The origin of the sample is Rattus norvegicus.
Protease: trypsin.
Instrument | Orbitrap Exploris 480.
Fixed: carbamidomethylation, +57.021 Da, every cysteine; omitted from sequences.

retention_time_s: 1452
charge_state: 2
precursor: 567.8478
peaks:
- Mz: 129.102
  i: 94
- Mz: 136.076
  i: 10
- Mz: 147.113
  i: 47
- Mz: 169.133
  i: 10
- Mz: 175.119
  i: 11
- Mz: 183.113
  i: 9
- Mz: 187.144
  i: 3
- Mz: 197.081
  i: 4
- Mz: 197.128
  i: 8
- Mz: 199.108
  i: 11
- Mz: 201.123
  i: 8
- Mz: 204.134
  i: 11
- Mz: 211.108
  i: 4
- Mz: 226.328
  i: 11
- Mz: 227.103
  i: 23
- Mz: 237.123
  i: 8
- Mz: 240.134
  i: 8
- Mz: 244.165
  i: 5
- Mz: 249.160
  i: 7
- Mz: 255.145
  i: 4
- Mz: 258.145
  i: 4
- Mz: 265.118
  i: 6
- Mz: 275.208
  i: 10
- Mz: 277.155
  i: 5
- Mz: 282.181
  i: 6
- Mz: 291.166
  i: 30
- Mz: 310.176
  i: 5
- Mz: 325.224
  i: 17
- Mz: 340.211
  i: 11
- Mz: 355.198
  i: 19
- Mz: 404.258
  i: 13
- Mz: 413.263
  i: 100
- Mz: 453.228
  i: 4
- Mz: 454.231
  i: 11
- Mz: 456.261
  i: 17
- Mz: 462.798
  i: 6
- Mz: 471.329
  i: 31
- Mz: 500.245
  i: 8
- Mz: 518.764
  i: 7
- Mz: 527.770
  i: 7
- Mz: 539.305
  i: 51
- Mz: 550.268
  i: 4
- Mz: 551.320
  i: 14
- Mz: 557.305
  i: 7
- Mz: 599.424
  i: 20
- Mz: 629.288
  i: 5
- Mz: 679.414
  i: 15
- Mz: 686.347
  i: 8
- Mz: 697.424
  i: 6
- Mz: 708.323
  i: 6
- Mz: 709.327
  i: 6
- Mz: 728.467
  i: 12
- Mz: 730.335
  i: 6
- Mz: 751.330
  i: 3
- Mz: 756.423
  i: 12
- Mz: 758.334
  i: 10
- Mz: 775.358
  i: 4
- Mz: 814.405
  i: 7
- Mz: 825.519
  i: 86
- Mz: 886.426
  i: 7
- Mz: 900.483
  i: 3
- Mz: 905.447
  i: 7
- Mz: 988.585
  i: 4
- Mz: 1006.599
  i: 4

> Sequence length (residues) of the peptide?
Length: 10 residues.

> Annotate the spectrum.
147.113 (y1) | 275.208 (y2) | 471.329 (y4) | 599.424 (y5) | 728.467 (y6) | 825.519 (y7) | 413.263 (y7(2+)) | 462.798 (y8(2+)) | 211.108 (b2) | 310.176 (b3) | 988.585 (b9) | 129.102 (y1-H2O) | 404.258 (y7-H2O(2+)) | 183.113 (a2) | 282.181 (a3) | 325.224 (KPV internal) | 355.198 (PEK internal) | 551.320 (PEKPV internal) | 679.414 (PEKPVK internal)

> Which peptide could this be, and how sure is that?
[Gln->pyro-Glu]-QVVPEKPVKK (prob. 99%)